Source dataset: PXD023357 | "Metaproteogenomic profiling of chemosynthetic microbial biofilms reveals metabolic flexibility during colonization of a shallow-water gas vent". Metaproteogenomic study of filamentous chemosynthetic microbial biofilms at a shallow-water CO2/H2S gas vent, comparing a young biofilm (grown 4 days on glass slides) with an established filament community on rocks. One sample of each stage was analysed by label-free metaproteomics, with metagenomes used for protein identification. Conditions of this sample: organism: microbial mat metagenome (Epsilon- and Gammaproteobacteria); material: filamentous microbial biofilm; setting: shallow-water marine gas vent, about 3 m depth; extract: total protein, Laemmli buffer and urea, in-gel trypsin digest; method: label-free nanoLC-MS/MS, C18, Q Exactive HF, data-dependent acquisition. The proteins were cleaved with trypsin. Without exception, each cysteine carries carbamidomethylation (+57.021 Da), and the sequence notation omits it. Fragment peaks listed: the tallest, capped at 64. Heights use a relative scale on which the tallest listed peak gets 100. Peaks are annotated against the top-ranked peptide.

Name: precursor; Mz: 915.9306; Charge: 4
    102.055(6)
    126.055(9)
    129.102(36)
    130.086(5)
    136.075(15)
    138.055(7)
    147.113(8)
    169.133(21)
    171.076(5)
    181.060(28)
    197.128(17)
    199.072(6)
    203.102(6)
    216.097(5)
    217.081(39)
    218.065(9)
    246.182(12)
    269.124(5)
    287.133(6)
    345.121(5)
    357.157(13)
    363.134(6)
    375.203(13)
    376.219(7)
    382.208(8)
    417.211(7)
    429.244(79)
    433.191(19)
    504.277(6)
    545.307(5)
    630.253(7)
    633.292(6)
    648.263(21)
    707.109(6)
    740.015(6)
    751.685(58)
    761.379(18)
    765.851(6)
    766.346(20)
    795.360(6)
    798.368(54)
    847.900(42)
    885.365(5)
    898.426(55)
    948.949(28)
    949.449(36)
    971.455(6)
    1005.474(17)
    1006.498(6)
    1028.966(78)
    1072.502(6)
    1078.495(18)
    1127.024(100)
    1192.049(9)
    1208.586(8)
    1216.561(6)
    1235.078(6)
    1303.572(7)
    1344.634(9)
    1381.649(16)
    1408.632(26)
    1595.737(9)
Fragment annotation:
  102.055 immonium E
  129.102 y(1)-H2O
  130.086 y(1)-NH3
  136.075 immonium Y
  147.113 y(1)
  169.133 internal PV-CO
  197.128 internal PV
  199.072 internal SE-H2O
  203.102 internal TT
  216.097 b(3)
  217.081 internal SE
  246.182 y(2)
  345.121 b(4)-H2O
  357.157 internal PVC
  363.134 b(4)
  417.211 internal PGVY
  630.253 b(7)-H2O
  648.263 b(7)
  751.685 y(21)+++
  798.368 y(15)++
  847.900 y(16)++
  898.426 y(17)++
  948.949 y(18)++
  949.449 y(18)++ isotope
  1006.498 y(9)
  1028.966 y(19)++
  1078.495 y(20)++
  1127.024 y(21)++
  1208.586 y(11)
  1344.634 b(14)-CH4SO
  1408.632 b(14)
  1595.737 y(15)
Peptide: ASGM[+15.9949]EGVKPGVYSEPVCTTVGSQDTTGAMTRDEVK
Match probability: 90%
Close rivals: none close
Elemental formula: C150H246N42O58S3
Monoisotopic mass: 3659.6753 Da
Error: +4.9 ppm
Intensity explained: 68%
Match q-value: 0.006
Order not shown by the fragments: A1-G3, E5-V7, K8-E14, G21-D24, G27-E33